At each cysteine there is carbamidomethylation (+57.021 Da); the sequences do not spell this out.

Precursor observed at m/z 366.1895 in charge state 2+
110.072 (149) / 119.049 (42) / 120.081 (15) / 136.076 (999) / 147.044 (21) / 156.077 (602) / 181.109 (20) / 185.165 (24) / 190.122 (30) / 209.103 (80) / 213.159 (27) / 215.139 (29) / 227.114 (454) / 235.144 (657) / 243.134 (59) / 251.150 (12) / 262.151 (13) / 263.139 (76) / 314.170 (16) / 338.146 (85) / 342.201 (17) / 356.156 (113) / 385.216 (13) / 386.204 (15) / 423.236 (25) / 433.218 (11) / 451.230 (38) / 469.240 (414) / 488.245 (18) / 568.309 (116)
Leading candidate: YVLEAH [almost certain]
Calculated monoisotopic mass: 730.3650 Da | Error: -0.7 ppm | Protein: Histidine ammonia-lyase (HAL, P42357) | Taxon: Homo sapiens | Residues whose order the peaks leave open: none
Matched peaks: 110.072 Imm-H; 136.076 Imm-Y; 156.077 y1; 185.165 int(VL-CO); 209.103 y2-H2O; 213.159 int(VL); 215.139 int(LE-CO); 227.114 y2; 235.144 a2; 243.134 int(LE); 263.139 b2; 314.170 int(LEA); 338.146 y3-H2O; 342.201 int(VLE); 356.156 y3; 451.230 y4-H2O; 469.240 y4; 568.309 y5

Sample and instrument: The sample was prepared from Homo sapiens. Fragmentation was carried out by HCD.